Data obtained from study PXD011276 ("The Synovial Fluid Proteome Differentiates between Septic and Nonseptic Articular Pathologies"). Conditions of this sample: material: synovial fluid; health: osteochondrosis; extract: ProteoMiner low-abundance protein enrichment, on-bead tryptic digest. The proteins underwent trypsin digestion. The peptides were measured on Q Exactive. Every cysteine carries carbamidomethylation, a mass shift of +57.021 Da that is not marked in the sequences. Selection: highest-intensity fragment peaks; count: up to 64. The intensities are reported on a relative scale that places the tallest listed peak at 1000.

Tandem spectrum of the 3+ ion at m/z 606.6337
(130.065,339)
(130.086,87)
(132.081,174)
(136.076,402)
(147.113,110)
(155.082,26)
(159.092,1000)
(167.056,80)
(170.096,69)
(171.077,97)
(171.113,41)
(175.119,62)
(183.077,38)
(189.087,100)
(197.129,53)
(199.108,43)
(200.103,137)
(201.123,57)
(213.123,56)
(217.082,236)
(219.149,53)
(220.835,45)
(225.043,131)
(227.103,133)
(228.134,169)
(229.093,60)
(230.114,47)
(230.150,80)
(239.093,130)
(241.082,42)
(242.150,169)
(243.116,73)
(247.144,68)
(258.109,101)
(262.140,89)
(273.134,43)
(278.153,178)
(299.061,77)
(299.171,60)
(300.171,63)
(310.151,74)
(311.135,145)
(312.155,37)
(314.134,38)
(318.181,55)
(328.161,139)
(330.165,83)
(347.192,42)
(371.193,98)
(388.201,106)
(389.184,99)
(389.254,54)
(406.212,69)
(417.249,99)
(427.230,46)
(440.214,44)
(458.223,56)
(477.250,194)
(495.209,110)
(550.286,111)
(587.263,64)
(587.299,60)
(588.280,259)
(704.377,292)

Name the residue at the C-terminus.
Residue: lysine (K).

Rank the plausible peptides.
1. TDLQEINNWVQAQMK	very high, 99%

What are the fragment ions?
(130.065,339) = ?
(130.086,87) = y1-NH3
(132.081,174) = ?
(136.076,402) = ?
(147.113,110) = y1
(155.082,26) = ?
(159.092,1000) = imm W
(167.056,80) = ?
(170.096,69) = ?
(171.077,97) = ?
(171.113,41) = ?
(175.119,62) = ?
(183.077,38) = ?
(189.087,100) = a2
(197.129,53) = ?
(199.108,43) = ?
(200.103,137) = ?
(201.123,57) = ?
(213.123,56) = ?
(217.082,236) = b2
(219.149,53) = ?
(220.835,45) = ?
(225.043,131) = ?
(227.103,133) = ?
(228.134,169) = ?
(229.093,60) = ?
(230.114,47) = ?
(230.150,80) = ?
(239.093,130) = ?
(241.082,42) = ?
(242.150,169) = ?
(243.116,73) = ?
(247.144,68) = ?
(258.109,101) = ?
(262.140,89) = ?
(273.134,43) = ?
(278.153,178) = y2
(299.061,77) = ?
(299.171,60) = internal VQA
(300.171,63) = ?
(310.151,74) = ?
(311.135,145) = ?
(312.155,37) = b3-H2O
(314.134,38) = ?
(318.181,55) = ?
(328.161,139) = internal QAQ
(330.165,83) = b3
(347.192,42) = ?
(371.193,98) = internal LQE
(388.201,106) = y3-H2O
(389.184,99) = y3-NH3
(389.254,54) = ?
(406.212,69) = y3
(417.249,99) = ?
(427.230,46) = internal VQAQ
(440.214,44) = b4-H2O
(458.223,56) = b4
(477.250,194) = y4
(495.209,110) = ?
(550.286,111) = ?
(587.263,64) = b5
(587.299,60) = ?
(588.280,259) = y5-NH3
(704.377,292) = y6

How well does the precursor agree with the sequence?
Taking 606.6332 as the calculated m/z, the error equals +0.8 ppm.

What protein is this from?
Serpin family F member 1 (SERPINF1, A0A9L0TIY3), residues 184 to 198; number of other genes with the same peptide: 1.